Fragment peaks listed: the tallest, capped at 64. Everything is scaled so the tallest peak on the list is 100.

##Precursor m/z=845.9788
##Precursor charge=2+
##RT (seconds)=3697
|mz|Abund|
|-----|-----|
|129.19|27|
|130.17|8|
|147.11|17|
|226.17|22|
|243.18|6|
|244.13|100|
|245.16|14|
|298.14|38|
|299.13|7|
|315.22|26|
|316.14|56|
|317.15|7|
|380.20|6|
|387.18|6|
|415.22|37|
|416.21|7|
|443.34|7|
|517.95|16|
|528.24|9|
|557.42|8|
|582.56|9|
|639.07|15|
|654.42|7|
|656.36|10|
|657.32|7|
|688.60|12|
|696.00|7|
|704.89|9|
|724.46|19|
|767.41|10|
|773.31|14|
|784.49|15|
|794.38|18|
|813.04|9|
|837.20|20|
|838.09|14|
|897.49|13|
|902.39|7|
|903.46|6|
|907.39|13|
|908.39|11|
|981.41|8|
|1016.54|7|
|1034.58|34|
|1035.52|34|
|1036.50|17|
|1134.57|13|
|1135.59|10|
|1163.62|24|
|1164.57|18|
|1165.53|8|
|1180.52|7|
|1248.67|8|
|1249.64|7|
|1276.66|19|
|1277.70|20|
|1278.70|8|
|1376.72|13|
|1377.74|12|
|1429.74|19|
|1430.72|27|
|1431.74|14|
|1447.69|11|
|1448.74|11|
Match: DSLVIEHIQVNKAPK (confidence 99%)
Modified residues: none
Chemical formula: C75H127N21O23
Monoisotopic mass: 1689.9414 Da
Share of listed intensity explained: 79%
Bond coverage: 12 of 14
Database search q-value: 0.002
Neutral mass: 1689.943 Da
Peptide ends: one end was not made by the enzyme
Explained peaks:
  147.11 y1
  226.17 y2-H2O
  244.13 y2
  298.14 b3-H2O
  315.22 y3
  316.14 b3
  387.18 a4
  415.22 b4
  416.21 b4 isotope
  443.34 y4
  517.95 y9^2
  528.24 b5
  557.42 y5
  582.56 y10^2
  639.07 y11^2
  656.36 y6
  657.32 b6
  688.60 y12^2
  724.46 b13^2
  767.41 y7-NH3
  784.49 y7
  794.38 b7
  837.20 parent-H2O^2
  897.49 y8
  907.39 b8
  1016.54 y9-H2O
  1034.58 y9
  1035.52 b9
  1036.50 b9 isotope
  1134.57 b10
  1135.59 b10 isotope
  1163.62 y10
  1164.57 y10 isotope
  1248.67 b11
  1249.64 b11 isotope
  1276.66 y11
  1376.72 b12
  1377.74 b12 isotope
  1429.74 b13-H2O
  1430.72 b13-NH3
  1431.74 b13-NH3 isotope
  1447.69 b13
  1448.74 b13 isotope

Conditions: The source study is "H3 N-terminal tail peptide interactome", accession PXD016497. Taxon: Xenopus laevis. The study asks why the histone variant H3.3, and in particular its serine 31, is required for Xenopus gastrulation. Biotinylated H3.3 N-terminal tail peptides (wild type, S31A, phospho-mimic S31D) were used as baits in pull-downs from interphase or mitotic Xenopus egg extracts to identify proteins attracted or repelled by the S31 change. Sample conditions: material: egg extract; extract: biotinylated H3.3 N-terminal tail peptide pull-down, streptavidin beads. Proteins were digested with trypsin. Recorded with HCD fragmentation (instrument: Orbitrap Fusion). Fragment m/z values are accurate only to about 0.5.